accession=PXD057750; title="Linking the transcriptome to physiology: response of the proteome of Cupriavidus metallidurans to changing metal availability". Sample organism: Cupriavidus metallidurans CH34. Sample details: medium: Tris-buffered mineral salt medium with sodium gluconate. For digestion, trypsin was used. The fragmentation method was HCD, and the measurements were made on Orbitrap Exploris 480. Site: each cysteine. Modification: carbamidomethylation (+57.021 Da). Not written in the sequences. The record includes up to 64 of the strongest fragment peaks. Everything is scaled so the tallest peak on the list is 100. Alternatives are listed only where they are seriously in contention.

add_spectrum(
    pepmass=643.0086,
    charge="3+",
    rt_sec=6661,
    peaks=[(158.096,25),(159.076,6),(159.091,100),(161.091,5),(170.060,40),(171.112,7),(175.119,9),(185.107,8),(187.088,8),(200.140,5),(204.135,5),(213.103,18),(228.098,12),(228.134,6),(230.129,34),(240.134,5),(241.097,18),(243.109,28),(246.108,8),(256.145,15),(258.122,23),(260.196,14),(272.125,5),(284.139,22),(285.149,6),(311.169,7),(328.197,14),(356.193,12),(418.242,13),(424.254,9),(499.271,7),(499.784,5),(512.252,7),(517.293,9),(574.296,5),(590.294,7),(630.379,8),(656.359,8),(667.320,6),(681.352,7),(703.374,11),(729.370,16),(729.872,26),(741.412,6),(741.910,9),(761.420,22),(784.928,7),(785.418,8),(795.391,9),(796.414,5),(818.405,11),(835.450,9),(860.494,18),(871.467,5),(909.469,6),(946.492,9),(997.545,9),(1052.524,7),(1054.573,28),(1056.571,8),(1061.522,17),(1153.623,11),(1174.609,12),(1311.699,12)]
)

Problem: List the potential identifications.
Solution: WATSGLGTVGHVMLEQIK (high)

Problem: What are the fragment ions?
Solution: immonium W 159.091; TSG-H2O internal 228.098; GLG internal 228.134; a2 230.129; TSG internal 246.108; b2 258.122; y2 260.196; y8 2+ 499.271; y4 517.293; y5 630.379; y12 2+ 656.359; y14 2+ 741.412; y14 2+ iso1 741.910; y6 761.420; y15 2+ 784.928; y16 2+ 835.450; y7 860.494; y8 997.545; y9 1054.573; y10 1153.623; y12 1311.699

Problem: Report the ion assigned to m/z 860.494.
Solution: m/z 860.494 is due to y7, that is, the last 7 residues (VMLEQIK), charge 1+.